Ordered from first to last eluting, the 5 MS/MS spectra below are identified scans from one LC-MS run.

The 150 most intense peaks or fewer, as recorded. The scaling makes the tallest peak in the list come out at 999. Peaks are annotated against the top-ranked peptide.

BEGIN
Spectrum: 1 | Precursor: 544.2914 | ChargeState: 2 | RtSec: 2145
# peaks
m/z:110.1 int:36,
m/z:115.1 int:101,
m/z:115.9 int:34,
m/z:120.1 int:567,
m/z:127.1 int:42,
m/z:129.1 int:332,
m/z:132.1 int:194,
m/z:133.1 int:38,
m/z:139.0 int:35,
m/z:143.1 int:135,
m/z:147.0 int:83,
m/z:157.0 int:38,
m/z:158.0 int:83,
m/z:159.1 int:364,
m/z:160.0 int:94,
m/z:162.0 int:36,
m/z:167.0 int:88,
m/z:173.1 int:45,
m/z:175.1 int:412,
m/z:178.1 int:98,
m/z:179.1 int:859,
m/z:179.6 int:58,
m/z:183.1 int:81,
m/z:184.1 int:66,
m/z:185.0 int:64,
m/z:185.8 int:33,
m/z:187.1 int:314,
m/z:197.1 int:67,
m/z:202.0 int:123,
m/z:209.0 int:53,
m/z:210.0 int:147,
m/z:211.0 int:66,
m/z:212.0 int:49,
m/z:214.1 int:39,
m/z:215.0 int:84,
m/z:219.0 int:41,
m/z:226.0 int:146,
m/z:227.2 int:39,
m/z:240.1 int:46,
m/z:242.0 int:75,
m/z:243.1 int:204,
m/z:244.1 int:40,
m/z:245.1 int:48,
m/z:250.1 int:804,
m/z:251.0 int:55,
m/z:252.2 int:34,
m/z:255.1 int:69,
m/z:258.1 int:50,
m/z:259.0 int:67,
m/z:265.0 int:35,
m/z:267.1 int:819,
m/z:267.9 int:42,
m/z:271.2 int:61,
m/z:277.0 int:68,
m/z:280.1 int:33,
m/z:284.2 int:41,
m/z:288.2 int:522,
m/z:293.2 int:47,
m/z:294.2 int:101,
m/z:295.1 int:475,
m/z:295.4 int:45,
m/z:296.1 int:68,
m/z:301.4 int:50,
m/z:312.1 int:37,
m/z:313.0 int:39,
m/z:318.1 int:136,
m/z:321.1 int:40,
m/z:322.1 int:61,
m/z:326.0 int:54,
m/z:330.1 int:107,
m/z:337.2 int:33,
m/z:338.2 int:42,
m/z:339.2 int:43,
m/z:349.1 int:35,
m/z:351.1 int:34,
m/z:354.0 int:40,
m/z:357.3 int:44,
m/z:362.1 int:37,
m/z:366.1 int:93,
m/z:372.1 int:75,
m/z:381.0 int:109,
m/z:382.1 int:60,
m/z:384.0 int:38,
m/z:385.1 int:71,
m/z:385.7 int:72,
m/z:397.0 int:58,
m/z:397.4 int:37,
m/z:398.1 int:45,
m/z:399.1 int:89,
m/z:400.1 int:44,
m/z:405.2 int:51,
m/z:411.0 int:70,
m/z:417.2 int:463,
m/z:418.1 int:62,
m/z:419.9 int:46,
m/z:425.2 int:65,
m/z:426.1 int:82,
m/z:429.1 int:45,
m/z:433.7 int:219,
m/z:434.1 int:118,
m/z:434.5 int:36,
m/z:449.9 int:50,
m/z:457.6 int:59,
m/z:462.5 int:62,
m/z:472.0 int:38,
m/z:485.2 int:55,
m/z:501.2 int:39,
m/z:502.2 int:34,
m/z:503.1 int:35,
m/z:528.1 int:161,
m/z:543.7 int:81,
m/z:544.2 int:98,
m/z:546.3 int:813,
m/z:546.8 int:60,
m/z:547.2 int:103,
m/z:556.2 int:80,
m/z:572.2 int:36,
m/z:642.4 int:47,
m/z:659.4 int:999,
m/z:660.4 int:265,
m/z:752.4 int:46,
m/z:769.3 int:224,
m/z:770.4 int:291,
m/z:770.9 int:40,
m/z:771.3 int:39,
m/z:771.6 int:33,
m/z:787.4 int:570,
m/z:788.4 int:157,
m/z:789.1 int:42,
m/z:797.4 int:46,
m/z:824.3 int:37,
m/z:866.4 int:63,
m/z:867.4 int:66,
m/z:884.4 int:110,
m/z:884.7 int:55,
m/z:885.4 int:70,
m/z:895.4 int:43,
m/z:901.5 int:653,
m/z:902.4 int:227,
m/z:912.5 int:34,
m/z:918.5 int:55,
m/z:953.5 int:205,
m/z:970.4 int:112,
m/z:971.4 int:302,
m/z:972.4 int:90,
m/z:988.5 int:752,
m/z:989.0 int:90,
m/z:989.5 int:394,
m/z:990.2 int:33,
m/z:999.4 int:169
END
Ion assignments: 175.1: y1+ | 288.2: y2+ | 417.2: y3+ | 659.4: y5+ | 787.4: y6+ | 901.5: y7+ | 988.5: y8+ | 187.1: b2+ | 429.1: b4+ | 271.2: y2-NH3+ | 770.4: y6-NH3+ | 284.2: b3-NH3+ | 895.4: b8-H2O+ | 159.1: a2+ | 418.1: y3+ M+1 | 660.4: y5+ M+1 | 788.4: y6+ M+1 | 902.4: y7+ M+1
Possible peptides: {"VSNQLEELR": "confident, 99%"}
Molecular formula: C45H78N14O17; Observed mass: 1086.568 Da

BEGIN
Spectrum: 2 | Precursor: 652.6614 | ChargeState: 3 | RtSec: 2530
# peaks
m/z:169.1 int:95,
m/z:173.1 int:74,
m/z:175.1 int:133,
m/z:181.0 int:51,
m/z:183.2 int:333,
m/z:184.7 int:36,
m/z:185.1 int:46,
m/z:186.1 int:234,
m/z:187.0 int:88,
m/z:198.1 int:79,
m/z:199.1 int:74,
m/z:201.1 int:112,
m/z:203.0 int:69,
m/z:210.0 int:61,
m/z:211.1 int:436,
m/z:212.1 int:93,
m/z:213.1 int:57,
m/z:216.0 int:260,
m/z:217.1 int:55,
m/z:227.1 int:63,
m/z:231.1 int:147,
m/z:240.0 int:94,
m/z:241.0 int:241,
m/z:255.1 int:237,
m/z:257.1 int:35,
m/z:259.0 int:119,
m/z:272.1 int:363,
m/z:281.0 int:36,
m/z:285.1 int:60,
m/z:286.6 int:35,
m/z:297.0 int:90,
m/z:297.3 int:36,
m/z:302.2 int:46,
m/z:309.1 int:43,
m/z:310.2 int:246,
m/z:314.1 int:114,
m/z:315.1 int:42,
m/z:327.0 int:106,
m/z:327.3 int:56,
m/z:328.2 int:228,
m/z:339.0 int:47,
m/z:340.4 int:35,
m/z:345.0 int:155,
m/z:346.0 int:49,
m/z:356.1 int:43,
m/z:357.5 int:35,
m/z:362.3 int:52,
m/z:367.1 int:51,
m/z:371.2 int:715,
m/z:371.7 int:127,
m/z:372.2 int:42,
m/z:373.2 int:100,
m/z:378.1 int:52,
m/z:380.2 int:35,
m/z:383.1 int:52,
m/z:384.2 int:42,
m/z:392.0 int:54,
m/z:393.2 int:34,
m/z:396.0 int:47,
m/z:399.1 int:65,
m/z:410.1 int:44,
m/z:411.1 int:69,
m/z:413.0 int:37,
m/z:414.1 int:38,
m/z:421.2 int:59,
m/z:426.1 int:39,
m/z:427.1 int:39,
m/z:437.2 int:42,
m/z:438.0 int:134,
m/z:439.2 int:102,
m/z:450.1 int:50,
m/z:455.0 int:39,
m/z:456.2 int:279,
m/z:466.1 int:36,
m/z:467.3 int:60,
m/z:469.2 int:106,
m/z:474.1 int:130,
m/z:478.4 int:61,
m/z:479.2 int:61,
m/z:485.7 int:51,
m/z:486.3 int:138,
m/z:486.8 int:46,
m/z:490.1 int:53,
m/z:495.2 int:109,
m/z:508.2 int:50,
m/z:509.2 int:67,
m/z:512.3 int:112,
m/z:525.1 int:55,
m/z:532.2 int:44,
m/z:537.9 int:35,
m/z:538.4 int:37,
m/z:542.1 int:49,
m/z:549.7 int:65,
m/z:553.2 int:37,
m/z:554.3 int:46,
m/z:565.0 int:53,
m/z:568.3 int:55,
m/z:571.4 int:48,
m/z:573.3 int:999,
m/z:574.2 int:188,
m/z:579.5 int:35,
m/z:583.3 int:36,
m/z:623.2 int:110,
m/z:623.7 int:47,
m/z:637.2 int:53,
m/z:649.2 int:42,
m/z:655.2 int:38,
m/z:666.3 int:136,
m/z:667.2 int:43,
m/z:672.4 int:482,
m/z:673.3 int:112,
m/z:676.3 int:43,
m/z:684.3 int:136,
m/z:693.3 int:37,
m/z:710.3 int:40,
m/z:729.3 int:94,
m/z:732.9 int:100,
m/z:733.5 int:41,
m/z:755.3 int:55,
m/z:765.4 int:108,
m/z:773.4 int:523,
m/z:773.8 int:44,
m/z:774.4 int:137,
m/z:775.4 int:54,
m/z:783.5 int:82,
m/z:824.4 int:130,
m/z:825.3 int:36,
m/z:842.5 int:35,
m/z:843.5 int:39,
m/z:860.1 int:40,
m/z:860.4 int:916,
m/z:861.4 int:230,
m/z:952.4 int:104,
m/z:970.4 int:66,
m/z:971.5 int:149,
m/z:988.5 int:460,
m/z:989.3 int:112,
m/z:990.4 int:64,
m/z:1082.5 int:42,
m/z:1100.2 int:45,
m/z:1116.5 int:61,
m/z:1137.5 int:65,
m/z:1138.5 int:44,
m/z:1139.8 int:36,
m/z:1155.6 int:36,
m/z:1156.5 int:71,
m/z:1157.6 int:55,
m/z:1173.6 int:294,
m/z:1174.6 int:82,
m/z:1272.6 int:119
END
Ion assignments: 175.1: y1+ | 272.1: y2+ | 371.2: y3+ | 486.3: y4+ | 573.3: y5+ | 672.4: y6+ | 773.4: y7+ | 860.4: y8+ | 988.5: y9+ | 1116.5: y10+ | 1173.6: y11+ | 1272.6: y12+ | 693.3: y13++ | 259.0: b2+ | 474.1: b4+ | 684.3: b6+ | 783.5: b7+ | 255.1: y2-NH3+ | 469.2: y4-NH3+ | 842.5: y8-H2O+ | 971.5: y9-NH3+ | 732.9: y14-H2O++ | 241.0: b2-H2O+ | 456.2: b4-H2O+ | 666.3: b6-H2O+ | 765.4: b7-H2O+ | 231.1: a2+ | 574.2: y5+ M+1 | 667.2: b6-H2O+ M+1 | 673.3: y6+ M+1 | 861.4: y8+ M+1 | 989.3: y9+ M+1 | 1174.6: y11+ M+1
Possible peptides: {"EESQPLVGQQSTVSDVPR": "confident, 99%"}
Molecular formula: C81H134N24O32; Observed mass: 1954.962 Da

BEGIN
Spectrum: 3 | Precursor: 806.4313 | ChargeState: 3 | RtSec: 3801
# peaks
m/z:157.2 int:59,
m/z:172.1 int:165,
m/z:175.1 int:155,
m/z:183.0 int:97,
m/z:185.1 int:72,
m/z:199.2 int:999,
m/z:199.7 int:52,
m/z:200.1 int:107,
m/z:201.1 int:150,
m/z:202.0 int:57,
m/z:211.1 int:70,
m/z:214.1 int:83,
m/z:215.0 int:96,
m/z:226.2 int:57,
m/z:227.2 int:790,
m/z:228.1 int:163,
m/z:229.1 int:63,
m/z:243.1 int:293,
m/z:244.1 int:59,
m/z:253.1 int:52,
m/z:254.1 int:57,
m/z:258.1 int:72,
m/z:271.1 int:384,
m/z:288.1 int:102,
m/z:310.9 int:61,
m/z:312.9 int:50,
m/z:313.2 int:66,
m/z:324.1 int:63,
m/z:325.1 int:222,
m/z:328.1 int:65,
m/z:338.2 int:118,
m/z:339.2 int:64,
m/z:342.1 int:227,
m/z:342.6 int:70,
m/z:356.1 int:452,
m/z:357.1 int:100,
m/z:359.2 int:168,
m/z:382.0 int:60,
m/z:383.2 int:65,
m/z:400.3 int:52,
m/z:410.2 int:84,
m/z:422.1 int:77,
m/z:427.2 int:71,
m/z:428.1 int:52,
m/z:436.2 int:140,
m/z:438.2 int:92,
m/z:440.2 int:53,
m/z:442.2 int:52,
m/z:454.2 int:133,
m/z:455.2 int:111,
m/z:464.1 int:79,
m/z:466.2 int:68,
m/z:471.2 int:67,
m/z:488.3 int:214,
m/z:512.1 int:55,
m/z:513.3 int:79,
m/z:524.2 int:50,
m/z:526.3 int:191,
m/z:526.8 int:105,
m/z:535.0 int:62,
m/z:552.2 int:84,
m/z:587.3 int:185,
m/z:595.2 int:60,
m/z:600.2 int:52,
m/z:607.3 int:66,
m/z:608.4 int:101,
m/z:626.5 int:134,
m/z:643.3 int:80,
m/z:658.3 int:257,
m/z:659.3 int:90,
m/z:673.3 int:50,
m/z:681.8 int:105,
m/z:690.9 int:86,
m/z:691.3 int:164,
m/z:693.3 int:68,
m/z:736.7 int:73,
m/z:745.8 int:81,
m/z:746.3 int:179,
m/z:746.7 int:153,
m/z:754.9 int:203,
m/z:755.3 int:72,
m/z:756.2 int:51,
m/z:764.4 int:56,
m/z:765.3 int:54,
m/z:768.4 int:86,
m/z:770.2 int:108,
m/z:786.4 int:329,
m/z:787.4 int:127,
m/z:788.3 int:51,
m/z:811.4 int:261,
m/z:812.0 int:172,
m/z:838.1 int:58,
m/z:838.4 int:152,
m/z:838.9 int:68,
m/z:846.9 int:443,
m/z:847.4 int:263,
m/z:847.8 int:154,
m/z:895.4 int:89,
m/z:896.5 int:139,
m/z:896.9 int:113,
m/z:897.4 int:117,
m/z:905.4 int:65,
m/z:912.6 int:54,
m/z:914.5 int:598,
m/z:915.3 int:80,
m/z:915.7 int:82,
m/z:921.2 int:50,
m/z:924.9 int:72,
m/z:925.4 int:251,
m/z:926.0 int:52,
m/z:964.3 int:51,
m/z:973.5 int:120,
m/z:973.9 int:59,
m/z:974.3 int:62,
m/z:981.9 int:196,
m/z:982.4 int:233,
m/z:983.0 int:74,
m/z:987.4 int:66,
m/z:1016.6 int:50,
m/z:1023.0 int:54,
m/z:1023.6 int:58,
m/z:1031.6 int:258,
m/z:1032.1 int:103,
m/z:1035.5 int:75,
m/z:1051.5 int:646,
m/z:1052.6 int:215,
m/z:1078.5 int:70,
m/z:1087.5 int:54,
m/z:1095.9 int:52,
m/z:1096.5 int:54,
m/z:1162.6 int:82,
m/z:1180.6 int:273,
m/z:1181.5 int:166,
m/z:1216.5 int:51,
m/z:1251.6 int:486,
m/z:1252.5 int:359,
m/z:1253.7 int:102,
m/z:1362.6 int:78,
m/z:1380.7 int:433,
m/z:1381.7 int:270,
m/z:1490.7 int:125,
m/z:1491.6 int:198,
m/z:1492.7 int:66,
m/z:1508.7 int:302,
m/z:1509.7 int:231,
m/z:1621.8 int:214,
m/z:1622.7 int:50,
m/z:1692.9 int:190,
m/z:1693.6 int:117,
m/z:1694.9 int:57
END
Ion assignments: 175.1: y1+ | 288.1: y2+ | 359.2: y3+ | 488.3: y4+ | 587.3: y5+ | 658.3: y6+ | 786.4: y7+ | 914.5: y8+ | 1051.5: y9+ | 526.3: y9++ | 1180.6: y10+ | 1251.6: y11+ | 626.5: y11++ | 1380.7: y12+ | 691.3: y12++ | 1508.7: y13+ | 754.9: y13++ | 1621.8: y14+ | 811.4: y14++ | 1692.9: y15+ | 846.9: y15++ | 924.9: y17++ | 981.9: y18++ | 1031.6: y19++ | 227.2: b2+ | 356.1: b3+ | 157.2: y1-H2O+ | 271.1: y2-NH3+ | 471.2: y4-NH3+ | 1162.6: y10-H2O+ | 1490.7: y13-H2O+ | 338.2: b3-H2O+ | 608.4: b6-H2O+ | 199.2: a2+ | 768.4: y7-H2O+ or a8+ | 896.5: y16++ or y8-H2O+ | 357.1: b3+ M+1 | 659.3: y6+ M+1 | 787.4: y7+ M+1 | 915.3: y8+ M+1 | 1052.6: y9+ M+1 | 1181.5: y10+ M+1 | 1252.5: y11+ M+1 | 1381.7: y12+ M+1 | 1509.7: y13+ M+1 | 1622.7: y14+ M+1
Possible peptides: {"LLEVNGVALQEAEHQQAVEALR": "confident, 99%"}
Molecular formula: C104H173N31O35; Observed mass: 2416.272 Da

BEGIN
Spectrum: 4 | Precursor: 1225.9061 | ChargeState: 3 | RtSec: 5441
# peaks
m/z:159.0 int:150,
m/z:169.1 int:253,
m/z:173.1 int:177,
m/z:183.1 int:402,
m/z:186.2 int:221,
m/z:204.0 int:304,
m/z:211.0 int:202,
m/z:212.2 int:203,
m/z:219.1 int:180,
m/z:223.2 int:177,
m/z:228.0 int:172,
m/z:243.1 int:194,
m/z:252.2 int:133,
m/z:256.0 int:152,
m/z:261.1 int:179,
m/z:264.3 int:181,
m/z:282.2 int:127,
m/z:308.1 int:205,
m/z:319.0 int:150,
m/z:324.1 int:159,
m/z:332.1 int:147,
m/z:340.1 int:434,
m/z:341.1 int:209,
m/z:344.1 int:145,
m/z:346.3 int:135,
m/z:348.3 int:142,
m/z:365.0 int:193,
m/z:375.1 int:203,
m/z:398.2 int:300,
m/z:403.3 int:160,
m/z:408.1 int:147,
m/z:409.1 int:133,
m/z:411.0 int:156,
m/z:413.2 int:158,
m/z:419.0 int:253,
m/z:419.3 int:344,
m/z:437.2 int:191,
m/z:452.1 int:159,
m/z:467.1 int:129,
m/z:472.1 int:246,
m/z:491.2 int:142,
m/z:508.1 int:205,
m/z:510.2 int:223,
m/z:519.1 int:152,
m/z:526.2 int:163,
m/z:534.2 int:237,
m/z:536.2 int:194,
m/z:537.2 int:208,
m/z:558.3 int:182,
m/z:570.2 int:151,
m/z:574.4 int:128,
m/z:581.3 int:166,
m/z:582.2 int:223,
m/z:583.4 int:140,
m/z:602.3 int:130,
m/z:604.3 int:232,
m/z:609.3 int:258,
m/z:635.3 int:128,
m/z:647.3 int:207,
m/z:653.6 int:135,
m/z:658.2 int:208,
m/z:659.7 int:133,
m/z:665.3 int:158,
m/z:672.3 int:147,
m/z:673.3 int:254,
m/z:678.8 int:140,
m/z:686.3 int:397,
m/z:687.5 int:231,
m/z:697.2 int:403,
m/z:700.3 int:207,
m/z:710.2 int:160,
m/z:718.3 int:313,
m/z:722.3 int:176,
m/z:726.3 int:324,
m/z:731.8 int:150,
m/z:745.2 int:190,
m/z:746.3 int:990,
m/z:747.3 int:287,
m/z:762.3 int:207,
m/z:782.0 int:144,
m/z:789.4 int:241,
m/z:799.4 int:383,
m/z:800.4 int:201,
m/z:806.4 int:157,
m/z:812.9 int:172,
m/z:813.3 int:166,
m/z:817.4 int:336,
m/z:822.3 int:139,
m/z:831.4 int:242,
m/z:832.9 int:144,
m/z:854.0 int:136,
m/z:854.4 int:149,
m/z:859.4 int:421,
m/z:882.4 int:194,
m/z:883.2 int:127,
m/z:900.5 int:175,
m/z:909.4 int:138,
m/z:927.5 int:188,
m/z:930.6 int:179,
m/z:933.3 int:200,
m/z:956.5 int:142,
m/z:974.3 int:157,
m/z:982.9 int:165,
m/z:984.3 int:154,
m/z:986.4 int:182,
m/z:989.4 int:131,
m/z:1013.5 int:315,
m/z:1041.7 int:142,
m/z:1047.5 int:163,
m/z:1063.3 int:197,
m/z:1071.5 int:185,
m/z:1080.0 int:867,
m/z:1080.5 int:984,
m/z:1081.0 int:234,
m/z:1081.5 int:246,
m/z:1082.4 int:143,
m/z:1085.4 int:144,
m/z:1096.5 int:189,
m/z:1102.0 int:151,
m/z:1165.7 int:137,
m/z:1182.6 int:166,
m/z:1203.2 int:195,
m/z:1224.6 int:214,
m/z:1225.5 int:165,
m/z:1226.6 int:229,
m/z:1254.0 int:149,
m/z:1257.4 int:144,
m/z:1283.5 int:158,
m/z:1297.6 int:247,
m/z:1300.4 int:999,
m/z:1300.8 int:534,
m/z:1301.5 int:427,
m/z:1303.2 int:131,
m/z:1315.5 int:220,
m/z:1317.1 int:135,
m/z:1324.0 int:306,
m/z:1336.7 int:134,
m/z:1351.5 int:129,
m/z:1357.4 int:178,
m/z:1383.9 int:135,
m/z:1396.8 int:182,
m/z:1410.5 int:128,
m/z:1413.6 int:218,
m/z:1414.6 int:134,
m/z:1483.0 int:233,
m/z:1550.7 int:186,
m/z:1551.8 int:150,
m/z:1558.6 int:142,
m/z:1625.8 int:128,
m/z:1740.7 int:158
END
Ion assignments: 204.0: y2+ | 332.1: y3+ | 419.3: y4+ | 534.2: y5+ | 697.2: y6+ | 927.5: y8+ | 1300.4: y11+ | 1413.6: y12+ | 1550.7: y13+ | 982.9: y16++ | 1080.5: y18++ | 169.1: b2+ | 282.2: b3+ | 718.3: b6+ | 817.4: b7+ | 1182.6: b10+ | 700.3: b6-H2O+ | 799.4: b7-H2O+ | 909.4: y8-H2O+ or y15-H2O++ | 159.0: imm W | 800.4: b7-H2O+ M+1 | 1414.6: y12+ M+1 | 1551.8: y13+ M+1
Possible peptides: {"APLEC(cam)FVYTTATYPPEWVHLPYLDDYDSQGK": "confident, 99%"}
Molecular formula: C171H239N37O52S; Observed mass: 3674.696 Da

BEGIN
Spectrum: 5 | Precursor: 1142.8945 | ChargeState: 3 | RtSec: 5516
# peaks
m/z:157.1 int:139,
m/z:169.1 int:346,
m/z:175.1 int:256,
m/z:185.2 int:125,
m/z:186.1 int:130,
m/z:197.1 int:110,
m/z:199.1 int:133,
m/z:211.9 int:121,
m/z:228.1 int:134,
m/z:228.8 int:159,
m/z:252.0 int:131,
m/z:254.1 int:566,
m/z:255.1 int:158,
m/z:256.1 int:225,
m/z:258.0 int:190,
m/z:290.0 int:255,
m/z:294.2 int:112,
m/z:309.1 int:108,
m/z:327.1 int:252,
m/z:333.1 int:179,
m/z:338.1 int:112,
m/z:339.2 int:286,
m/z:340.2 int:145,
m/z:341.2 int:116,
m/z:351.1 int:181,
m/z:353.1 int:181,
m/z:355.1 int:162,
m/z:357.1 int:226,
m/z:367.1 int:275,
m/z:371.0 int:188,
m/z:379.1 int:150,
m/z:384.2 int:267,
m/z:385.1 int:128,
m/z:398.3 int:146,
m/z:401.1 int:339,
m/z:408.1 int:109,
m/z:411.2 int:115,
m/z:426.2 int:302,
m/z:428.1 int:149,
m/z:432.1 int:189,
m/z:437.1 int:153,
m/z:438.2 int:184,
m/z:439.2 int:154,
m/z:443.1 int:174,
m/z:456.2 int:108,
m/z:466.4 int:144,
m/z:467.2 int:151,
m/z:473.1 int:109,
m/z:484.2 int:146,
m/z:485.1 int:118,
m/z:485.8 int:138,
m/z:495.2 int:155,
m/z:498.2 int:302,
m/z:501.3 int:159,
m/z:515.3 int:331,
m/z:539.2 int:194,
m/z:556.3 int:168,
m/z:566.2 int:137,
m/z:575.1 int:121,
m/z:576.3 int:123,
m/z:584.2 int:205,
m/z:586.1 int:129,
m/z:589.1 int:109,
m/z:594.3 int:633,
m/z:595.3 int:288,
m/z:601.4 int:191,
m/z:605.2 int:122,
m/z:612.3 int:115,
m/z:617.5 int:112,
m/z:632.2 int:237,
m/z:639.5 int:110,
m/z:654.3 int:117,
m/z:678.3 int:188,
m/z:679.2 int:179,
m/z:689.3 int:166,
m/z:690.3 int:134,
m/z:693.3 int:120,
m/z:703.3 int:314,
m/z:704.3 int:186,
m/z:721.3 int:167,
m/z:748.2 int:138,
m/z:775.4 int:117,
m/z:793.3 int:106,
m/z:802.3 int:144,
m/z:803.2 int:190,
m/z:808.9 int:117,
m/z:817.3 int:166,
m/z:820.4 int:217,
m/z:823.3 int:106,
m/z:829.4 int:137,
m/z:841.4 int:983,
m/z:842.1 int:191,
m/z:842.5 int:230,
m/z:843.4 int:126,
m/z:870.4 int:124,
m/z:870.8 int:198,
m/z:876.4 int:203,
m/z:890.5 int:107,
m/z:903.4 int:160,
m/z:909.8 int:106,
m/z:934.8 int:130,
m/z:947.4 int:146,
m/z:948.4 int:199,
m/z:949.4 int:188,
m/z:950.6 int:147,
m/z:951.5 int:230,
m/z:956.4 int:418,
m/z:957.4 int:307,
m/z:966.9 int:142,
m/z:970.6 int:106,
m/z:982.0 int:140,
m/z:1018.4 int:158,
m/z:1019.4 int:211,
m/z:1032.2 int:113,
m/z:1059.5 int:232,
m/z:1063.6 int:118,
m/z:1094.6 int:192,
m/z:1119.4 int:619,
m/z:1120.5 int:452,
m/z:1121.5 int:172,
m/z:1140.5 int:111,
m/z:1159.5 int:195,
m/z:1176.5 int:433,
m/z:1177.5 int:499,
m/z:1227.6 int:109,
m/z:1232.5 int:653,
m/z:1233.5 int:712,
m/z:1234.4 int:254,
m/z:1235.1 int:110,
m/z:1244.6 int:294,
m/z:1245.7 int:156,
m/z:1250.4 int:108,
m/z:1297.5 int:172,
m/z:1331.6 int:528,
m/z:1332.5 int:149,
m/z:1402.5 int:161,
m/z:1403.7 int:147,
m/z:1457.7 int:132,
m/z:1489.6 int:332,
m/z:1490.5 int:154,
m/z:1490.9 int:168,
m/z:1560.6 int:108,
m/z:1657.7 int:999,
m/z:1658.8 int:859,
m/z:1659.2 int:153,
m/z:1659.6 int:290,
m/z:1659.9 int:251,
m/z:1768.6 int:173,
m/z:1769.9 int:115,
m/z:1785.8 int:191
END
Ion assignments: 175.1: y1+ | 401.1: y3+ | 515.3: y4+ | 678.3: y5+ | 841.4: y6+ | 956.4: y7+ | 1119.4: y8+ | 1232.5: y9+ | 1331.6: y10+ | 1402.5: y11+ | 1489.6: y12+ | 1657.7: y14+ | 1785.8: y15+ | 290.0: b2+ | 721.3: b7+ | 948.4: b9+ | 1176.5: b11+ | 157.1: y1-H2O+ | 384.2: y3-NH3+ | 498.2: y4-NH3+ | 823.3: y6-H2O+ | 428.1: b4-H2O+ | 632.2: b6-H2O+ | 703.3: b7-H2O+ | 802.3: b8-H2O+ | 1159.5: b11-NH3+ | 704.3: b7-H2O+ M+1 | 957.4: y7+ M+1 | 1120.5: y8+ M+1 | 1332.5: y10+ M+1 | 1490.5: y12+ M+1 | 1658.8: y14+ M+1
Possible peptides: {"EC(cam)VGFGAVQEVPVGLVQPASAVLYDYYNPER": "confident, 99%"}
Molecular formula: C155H232N38O48S; Observed mass: 3425.662 Da

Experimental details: Protein digestion was performed with trypsin. Peptides were fragmented with HCD. MS2 resolution: low (0.5 m/z tolerance).